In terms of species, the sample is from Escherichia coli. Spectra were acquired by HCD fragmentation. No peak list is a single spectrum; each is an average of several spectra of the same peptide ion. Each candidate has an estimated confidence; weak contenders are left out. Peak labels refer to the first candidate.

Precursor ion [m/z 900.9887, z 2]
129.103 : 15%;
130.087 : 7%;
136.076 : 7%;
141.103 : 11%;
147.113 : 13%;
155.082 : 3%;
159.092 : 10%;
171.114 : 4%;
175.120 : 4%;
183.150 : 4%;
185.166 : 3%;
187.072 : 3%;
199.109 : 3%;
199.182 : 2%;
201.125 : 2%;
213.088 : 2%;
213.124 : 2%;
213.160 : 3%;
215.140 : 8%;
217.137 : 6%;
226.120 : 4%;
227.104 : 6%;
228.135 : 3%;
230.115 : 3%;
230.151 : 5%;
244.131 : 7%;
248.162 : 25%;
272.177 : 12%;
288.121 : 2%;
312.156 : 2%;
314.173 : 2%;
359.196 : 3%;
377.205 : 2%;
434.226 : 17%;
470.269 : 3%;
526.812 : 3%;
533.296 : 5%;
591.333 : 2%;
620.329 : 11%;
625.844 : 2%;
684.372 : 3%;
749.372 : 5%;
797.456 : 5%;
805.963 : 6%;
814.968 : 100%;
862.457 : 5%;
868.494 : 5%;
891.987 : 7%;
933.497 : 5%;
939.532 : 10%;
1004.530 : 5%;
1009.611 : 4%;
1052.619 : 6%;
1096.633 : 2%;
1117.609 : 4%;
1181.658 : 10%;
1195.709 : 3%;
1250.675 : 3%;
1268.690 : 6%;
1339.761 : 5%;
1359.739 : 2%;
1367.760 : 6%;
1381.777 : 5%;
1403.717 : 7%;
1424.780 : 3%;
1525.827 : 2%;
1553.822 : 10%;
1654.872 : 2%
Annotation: y15^2 (814.968), y2 (248.162), y4 (434.226), y1-18 (129.103), y1 (147.113), y6 (620.329), b15 (1553.822), b9 (939.532), b11 (1181.658), precursor-18^2 (891.987), internal SVG (244.131), y1-17 (130.087), b12 (1268.690), b13 (1367.760), b10 (1052.619), y15-18^2 (805.963), y2-18 (230.151), y5 (533.296), b8 (868.494), y10 (1004.530), y9 (933.497), b7 (797.456), y7 (749.372), y8 (862.457), a13 (1339.761), y11 (1117.609), internal SVG-18 (226.120), b14 (1424.780), b12-18 (1250.675), y3-18 (359.196), b9^2 (470.269), b6 (684.372), internal GE (187.072), b10^2 (526.812), b16 (1654.872), y3 (377.205), internal GET (288.121), b11^2 (591.333), a15 (1525.827), b12-18^2 (625.844), internal ALE (314.173), y13 (1359.739)
ID: GDIREILAALESVGETK - near certain
Molecular formula: C77H133N21O28 | Calculated mass: 1799.9629 Da | Backbone bonds with an ion: 13 of 16 | Stretches of unproven order: G1-D2, I3-R4, E5-I6